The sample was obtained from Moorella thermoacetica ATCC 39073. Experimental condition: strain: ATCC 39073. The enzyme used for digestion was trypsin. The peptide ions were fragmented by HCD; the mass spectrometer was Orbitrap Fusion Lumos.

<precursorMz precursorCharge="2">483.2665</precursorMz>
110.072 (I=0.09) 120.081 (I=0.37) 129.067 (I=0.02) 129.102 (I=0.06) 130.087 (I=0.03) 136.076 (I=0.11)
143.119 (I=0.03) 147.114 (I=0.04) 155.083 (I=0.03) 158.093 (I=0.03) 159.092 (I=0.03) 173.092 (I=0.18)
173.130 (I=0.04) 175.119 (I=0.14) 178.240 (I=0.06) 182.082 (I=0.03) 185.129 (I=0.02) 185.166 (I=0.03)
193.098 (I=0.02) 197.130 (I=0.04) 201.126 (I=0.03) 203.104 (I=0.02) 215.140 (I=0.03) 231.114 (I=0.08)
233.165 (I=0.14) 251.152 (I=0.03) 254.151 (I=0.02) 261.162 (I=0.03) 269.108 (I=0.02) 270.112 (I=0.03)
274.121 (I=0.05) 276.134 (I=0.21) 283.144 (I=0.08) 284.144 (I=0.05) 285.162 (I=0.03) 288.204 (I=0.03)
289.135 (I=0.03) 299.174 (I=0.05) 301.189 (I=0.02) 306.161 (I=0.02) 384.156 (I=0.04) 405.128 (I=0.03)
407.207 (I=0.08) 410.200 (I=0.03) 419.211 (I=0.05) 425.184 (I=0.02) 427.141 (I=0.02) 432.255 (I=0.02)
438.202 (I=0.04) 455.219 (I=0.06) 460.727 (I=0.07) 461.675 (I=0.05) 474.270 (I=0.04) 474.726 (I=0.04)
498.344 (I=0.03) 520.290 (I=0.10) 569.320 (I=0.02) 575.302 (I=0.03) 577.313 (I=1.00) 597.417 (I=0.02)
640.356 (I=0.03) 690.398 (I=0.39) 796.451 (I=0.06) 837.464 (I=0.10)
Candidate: GAFIGLTMR (confidence 99%)
PTMs: none; Calculated monoisotopic mass: 964.5164 Da; Explained intensity: 57%; Cleavages seen: 7 of 8; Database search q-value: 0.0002; Protein match: Xylulose kinase (xylB, Q2RGW8); Protein positions: 365-373
Annotation:
- immonium F, 120.08
- b2, 129.07
- y1-NH3, 158.09
- y1, 175.12
- int LT-H2O, 197.13
- int LT, 215.14
- int FI-CO, 233.17
- int FI, 261.16
- b3, 276.13
- y2-NH3, 289.14
- y2, 306.16
- y3, 407.21
- y4, 520.29
- y5, 577.31
- y6, 690.40
- y7, 837.46